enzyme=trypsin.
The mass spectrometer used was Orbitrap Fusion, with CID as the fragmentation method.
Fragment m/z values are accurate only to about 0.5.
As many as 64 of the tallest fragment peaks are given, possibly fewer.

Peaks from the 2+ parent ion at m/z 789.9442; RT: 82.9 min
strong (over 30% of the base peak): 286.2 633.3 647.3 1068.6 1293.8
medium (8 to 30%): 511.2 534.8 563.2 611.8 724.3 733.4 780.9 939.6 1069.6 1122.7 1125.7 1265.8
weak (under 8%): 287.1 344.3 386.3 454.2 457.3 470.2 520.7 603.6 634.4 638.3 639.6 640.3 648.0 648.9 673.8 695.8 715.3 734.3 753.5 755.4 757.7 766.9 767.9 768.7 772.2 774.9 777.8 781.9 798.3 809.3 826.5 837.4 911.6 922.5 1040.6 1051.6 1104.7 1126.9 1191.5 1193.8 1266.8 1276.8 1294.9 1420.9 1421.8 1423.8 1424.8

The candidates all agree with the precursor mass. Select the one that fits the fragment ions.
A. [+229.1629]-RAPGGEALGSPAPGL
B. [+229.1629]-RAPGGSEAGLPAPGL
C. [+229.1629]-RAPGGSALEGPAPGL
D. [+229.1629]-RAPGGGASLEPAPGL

C, sequence [+229.1629]-RAPGGSALEGPAPGL. Matched b and y fragment ions: 14 for A, 15 for B, 23 for C and 14 for D.

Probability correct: 99%
Fragment assignments: 286.2 (y3) | 386.3 (b1) | 454.2 (y5) | 457.3 (b2) | 511.2 (y6) | 534.8 (b9^2) | 563.2 (b10^2) | 611.8 (b11^2 or b4) | 647.3 (b12^2) | 724.3 (b14^2) | 753.5 (y8) | 755.4 (b6) | 780.9 (p-18^2) | 826.5 (b7) | 922.5 (b8-17) | 939.6 (b8) | 1051.6 (b9-17) | 1068.6 (b9) | 1069.6 (b9 iso1) | 1104.7 (y13-18) | 1122.7 (y13) | 1125.7 (b10) | 1126.9 (b10 iso1) | 1193.8 (y14) | 1265.8 (a12) | 1276.8 (b12-17) | 1293.8 (b12) | 1294.9 (b12 iso1)